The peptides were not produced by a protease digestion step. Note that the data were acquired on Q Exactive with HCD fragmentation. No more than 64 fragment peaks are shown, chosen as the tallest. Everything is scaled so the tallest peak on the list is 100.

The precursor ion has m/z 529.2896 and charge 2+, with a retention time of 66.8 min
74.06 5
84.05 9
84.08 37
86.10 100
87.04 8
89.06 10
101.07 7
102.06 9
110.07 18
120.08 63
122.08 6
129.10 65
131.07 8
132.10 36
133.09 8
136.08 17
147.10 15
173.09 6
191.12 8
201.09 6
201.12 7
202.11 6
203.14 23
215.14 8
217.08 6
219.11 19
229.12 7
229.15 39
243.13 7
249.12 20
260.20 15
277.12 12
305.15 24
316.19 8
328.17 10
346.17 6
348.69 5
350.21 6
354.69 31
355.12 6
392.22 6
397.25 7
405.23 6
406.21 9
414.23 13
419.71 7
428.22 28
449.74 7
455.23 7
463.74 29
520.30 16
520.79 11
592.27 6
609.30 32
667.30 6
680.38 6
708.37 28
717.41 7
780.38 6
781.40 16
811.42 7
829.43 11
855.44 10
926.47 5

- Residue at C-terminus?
  That is leucine or isoleucine (L/I).

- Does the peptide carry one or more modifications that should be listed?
  Negative.

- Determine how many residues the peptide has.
  9 amino acid residues.

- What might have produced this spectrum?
  KEDVHVFAL, 0.99

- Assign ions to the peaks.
  132.10 is y1 | 203.14 is y2 | 350.21 is y3 | 609.30 is b5 | 305.15 is b5++ | 708.37 is b6 | 354.69 is b6++ | 855.44 is b7 | 428.22 is b7++ | 926.47 is b8 | 463.74 is b8++ | 592.27 is b5-NH3 | 346.17 is b6-NH3++ | 419.71 is b7-NH3++ | 455.23 is b8-NH3++ | 680.38 is a6 | 191.12 is int. FA-CO | 219.11 is int. FA | 84.05 is imm. E-H2O | 84.08 is imm. K-NH3 | 86.10 is imm. L/I | 102.06 is imm. E | 110.07 is imm. H | 120.08 is imm. F

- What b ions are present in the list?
  b5, b6, b7 and b8.